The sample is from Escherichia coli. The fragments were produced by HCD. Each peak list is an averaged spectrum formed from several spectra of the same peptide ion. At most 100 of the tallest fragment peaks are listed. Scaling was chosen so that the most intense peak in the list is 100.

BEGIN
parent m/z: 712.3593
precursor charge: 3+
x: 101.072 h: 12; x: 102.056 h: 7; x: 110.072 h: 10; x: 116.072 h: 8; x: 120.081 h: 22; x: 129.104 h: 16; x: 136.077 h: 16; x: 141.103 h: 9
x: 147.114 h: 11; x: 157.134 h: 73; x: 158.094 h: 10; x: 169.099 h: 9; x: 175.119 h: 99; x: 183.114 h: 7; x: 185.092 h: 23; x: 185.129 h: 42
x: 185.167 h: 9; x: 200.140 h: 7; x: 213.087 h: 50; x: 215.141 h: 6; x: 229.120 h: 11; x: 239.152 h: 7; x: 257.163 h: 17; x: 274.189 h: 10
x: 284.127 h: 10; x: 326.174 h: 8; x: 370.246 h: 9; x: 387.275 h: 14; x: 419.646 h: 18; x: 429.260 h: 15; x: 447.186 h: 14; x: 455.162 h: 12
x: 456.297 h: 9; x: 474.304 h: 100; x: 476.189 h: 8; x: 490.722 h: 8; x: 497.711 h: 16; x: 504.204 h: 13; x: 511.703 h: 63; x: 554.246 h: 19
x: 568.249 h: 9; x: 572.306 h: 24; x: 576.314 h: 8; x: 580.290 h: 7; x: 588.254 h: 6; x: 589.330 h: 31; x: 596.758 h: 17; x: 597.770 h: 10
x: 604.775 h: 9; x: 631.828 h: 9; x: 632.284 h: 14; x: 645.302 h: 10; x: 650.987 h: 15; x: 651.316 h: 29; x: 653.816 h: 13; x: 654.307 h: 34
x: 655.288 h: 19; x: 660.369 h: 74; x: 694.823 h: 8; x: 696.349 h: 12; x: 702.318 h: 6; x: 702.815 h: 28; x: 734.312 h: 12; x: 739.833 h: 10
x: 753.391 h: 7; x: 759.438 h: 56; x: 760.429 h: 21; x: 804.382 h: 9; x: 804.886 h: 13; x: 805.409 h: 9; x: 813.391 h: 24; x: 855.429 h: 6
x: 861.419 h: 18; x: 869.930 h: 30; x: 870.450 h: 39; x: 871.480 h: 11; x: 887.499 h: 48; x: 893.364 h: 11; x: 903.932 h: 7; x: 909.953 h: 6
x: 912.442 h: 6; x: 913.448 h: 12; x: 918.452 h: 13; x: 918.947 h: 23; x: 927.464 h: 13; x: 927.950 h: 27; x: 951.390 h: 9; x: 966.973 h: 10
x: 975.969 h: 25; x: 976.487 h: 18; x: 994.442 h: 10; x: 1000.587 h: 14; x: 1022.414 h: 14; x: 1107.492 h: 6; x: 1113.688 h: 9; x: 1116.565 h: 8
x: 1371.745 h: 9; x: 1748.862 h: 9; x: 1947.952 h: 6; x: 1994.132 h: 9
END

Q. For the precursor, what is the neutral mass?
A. In daltons, 2134.056, from (m/z − 1.00728) × 3.

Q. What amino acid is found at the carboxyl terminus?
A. That is arginine (R).

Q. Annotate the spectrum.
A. y1 +R = 175.119 | y2 +V = 274.189 | y3 +L = 387.275 | y4 +S = 474.304 | y5 +D = 589.330 | y6 +A = 660.369 | y7 +V = 759.438 | y8 +Q = 887.499 | y9 +I = 1000.587 | y10 +L = 1113.688 | y12 +EE = 1371.745 | y14²⁺ +SE[Cation:K] = 813.391 | y15²⁺ +L = 869.930 | y16²⁺ +D = 927.464 | y17²⁺ +P = 975.969 | y17³⁺ = 650.987 | b2 +IA = 185.129 | b8 = 893.364 | b9 +E = 1022.414 | y1-NH3 = 158.094 | y2-NH3 = 257.163 | y3-NH3 = 370.246 | y4-H2O = 456.297 | y5-NH3 = 572.306 | y8-NH3 = 870.450 | y14-H2O²⁺ = 804.382 | y14-NH3²⁺ = 804.886 | y15-NH3²⁺ = 861.419 | y16-H2O²⁺ = 918.452 | y16-NH3²⁺ = 918.947 | y17-H2O²⁺ = 966.973 | a2 = 157.134 | int(AP-CO) = 141.103 | int(AP) = 169.099 | int(PD-CO) = 185.092 | int(PD) = 213.087 | int(DL) = 229.120 | int(APD) = 284.127 | int(PDL) = 326.174 | immonium Q = 101.072 | immonium E = 102.056 | y17³⁺ M+1 = 651.316 | y7 M+1 = 760.429

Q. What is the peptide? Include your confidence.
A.
- IAPDLSEEELIQVADSLVR and a potassium ion in place of a proton (+37.956 Da), position not fixed by the fragments: near certain, 99%